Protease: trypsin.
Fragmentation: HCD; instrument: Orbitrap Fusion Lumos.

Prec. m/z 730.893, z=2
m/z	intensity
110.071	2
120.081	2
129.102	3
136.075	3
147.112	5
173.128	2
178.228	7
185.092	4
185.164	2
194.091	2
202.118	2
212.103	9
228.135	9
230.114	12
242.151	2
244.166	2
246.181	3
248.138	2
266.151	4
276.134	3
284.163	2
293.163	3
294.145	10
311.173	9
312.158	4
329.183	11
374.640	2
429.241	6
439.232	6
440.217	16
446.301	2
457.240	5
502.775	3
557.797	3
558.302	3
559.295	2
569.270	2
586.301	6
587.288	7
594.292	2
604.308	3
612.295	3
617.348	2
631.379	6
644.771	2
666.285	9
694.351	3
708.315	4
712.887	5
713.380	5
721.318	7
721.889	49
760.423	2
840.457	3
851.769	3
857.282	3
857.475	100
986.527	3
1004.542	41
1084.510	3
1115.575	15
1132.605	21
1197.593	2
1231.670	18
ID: QTVQFPEANSLVK - 0.99
Modified residues: none
Bond coverage: 9 of 12
Fragment assignments:
120.081: F immonium
129.102: y_1-H2O
147.112: y_1
202.118: a_2
212.103: b_2-H2O
228.135: internal VQ
230.114: b_2
246.181: y_2
248.138: internal QF-CO
276.134: internal QF
311.173: b_3-H2O
312.158: b_3-NH3
329.183: b_3
429.241: y_8²⁺
439.232: b_4-H2O
440.217: b_4-NH3
446.301: y_4
457.240: b_4
502.775: y_9²⁺
557.797: y_10-H2O²⁺
558.302: y_10-H2O²⁺ M+1
586.301: b_5-H2O
587.288: b_5-NH3
604.308: b_5
631.379: y_6
721.889: parent-H2O²⁺
760.423: y_7
840.457: y_8-NH3
857.475: y_8
986.527: y_9-H2O
1004.542: y_9
1084.510: b_10-H2O
1115.575: y_10-NH3
1132.605: y_10
1197.593: b_11-H2O
1231.670: y_11